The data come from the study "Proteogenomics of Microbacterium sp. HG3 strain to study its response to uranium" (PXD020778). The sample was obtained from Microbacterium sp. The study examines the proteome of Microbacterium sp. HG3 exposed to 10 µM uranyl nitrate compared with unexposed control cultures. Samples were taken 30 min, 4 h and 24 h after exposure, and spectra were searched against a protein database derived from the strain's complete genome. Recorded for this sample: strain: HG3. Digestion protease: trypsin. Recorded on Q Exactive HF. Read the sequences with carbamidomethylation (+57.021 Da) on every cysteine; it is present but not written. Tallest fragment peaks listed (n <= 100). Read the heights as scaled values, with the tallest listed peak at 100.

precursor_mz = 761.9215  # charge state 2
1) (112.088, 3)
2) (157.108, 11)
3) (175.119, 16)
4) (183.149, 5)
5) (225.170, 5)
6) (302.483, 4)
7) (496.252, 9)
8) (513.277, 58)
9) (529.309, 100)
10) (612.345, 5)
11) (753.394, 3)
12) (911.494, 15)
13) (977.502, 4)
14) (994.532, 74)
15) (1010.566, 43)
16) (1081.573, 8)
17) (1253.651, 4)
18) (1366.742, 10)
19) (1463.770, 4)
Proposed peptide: RIAGDVPAVDSPIGR
Confidence: 98%
Formula: C65H111N21O21; Calculated monoisotopic mass: 1521.8263 Da; Explained intensity: 94%; Order not shown by the fragments: A3-D5, P7-D10, P12-G14
Ion assignments: 112.088 = R-NH3 immonium | 157.108 = y(1)-H2O | 175.119 = y(1) | 496.252 = b(5)-NH3 | 513.277 = b(5) | 529.309 = y(5) | 612.345 = b(6) | 911.494 = y(9) | 977.502 = b(10)-NH3 | 994.532 = b(10) | 1010.566 = y(10) | 1081.573 = b(11) | 1253.651 = y(13) | 1366.742 = y(14)